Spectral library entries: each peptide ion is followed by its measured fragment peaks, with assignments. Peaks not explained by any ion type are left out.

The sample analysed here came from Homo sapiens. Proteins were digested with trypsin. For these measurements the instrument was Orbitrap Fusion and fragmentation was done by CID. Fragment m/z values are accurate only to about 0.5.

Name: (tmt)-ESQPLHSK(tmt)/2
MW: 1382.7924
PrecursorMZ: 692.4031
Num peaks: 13
359.2 23 b1
446.2 13 b2
463.3 62 y2
546.3 17 a3
556.4 13 b3-H2O
574.4 66 b3
600.3 25 y3
683.3 69 parent-H2O 2+
784.4 22 b5
810.5 100 y5
811.6 15 y5 iso1
921.5 34 b6
1025.6 20 y7
Match confidence: 0.99